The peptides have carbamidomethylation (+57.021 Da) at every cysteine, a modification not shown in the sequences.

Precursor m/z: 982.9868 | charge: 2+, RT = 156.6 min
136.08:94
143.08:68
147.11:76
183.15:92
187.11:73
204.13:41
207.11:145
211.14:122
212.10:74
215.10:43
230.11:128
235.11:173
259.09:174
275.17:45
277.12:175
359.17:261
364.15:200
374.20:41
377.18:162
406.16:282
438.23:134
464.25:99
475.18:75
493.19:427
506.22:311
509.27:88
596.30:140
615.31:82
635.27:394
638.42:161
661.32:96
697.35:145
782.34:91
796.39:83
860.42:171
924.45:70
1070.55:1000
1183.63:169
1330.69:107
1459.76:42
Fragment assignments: 147.11 y1 | 275.17 y2 | 438.23 y3 | 509.27 y4 | 596.30 y5 | 697.35 y6 | 860.42 y7 | 1070.55 y9 | 1183.63 y10 | 1330.69 y11 | 1459.76 y12 | 143.08 b1 | 230.11 b2 | 377.18 b3 | 506.22 b4 | 635.27 b5 | 782.34 b6 | 212.10 b2-H2O | 359.17 b3-H2O | 183.15 int. LP-CO | 207.11 int. SF-CO | 211.14 int. LP | 235.11 int. SF | 259.09 int. EE | 277.12 int. FE | 364.15 int. SFE | 374.20 int. PIY | 406.16 int. FEE | 493.19 int. SFEE | 136.08 immonium Y
Ranking:
  (carb)-VSFEEFLPIYTSAYQK | 0.90
Mass error: +1.2 ppm
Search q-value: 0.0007
Protein's organism: Nematostella vectensis
Observed mass: 1963.959 Da
Order taken from the database: P8-I9

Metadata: The sample was sourced from Nematostella vectensis. Protease for the digest: trypsin. Instrument = Q Exactive; fragmentation = HCD.